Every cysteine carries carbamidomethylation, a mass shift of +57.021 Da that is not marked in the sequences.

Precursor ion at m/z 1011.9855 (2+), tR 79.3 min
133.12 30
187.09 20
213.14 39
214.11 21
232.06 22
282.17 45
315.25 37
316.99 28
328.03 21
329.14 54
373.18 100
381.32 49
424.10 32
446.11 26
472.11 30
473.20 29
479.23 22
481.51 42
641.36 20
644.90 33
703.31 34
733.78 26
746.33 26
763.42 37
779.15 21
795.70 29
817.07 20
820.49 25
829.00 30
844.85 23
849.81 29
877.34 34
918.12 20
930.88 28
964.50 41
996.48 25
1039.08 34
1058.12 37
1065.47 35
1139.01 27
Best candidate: VLCVGGSWVTGGSMADVEAK
Chance of being right: 90%
Formula: C86H139N23O29S2
Monoisotopic mass: 2021.9550 Da
Share of listed intensity explained: 32%
Cleavages seen: 7 of 19
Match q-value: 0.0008
Residues whose order the peaks leave open: V1-L2, G5-V9, G11-S13, M14-D16, V17-K20
Fragment annotation: 446.11 y4 | 763.42 y7 | 964.50 y10 | 1065.47 y11 | 213.14 b2 | 373.18 b3 | 472.11 b4 | 329.14 y3-H2O | 746.33 y7-NH3 | 817.07 y17-H2O^2+

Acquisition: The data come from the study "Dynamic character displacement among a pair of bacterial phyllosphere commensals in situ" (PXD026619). Species in the dataset: Rhizobium sp. Leaf68 and Sphingomonas sp. Leaf257. Proteolysis was carried out with trypsin. For these measurements the instrument was Orbitrap Fusion and fragmentation was done by HCD. Fragments were measured at unit resolution, so match them within 0.5 m/z.